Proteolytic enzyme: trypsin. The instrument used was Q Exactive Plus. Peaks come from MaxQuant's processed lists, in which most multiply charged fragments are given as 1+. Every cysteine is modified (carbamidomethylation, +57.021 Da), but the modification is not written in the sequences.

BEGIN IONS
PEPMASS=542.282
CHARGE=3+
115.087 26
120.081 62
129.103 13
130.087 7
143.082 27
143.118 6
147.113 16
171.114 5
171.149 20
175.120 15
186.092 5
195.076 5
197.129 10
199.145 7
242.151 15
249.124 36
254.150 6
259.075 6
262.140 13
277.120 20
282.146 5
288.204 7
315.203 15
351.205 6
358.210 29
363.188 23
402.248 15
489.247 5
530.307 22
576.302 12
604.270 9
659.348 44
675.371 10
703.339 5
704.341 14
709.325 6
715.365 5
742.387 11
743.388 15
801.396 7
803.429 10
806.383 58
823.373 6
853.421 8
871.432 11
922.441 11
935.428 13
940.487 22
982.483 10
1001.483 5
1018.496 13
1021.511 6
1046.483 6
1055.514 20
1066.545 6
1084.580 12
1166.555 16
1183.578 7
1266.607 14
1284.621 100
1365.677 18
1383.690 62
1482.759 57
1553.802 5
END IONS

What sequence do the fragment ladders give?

The precursor has m/z 542.282 and charge 3+, which gives a neutral mass of 1623.824 Da.

Take water plus a proton (19.018) as the start and read the y series from the C-terminus:
y1 147.113: +128.095 = K
y2 262.140: +115.027 = D
y3 363.188: +101.048 = T
y5 576.302: +213.114 = a gap that fits G + R, or N + V (order open)
y6 675.371: +99.069 = V
y7 803.429: +128.058 = Q
y8 940.487: +137.058 = H
y9 1055.514: +115.027 = D
y10 1183.578: +128.064 = Q
y11 1284.621: +101.043 = T
y12 1383.690: +99.069 = V
y13 1482.759: +99.069 = V
y14 1553.802: +71.043 = A
From: last y ion; to: whole peptide (MH+); difference: 71.03 = A

From the N-terminus, the b series, with one proton (1.007) as its origin:
b2 143.082: +142.075 = a gap consistent with A + A
b3 242.151: +99.069 = V

The steps fix AAVVTQDHQV[213.114 Da]TDK, where a mass stands for residues that they leave open.

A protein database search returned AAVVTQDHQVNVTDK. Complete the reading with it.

The gap of 213.114 is NV, calculated 213.111.
Calculated mass 1623.822 Da; observed 1623.824 Da.

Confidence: 0.99
Peak assignments: 147.113 y1, 262.140 y2, 363.188 y3, 576.302 y5, 675.371 y6, 803.429 y7, 940.487 y8, 1055.514 y9, 1183.578 y10, 1284.621 y11, 1383.690 y12, 1482.759 y13, 1553.802 y14, 143.082 b2, 242.151 b3, 129.103 y1-H2O, 130.087 y1-NH3, 1166.555 y10-NH3, 1266.607 y11-H2O, 1365.677 y12-H2O, 115.087 a2, 143.118 internal AV-CO, 171.114 internal AV, 171.149 internal VV-CO, 199.145 internal VV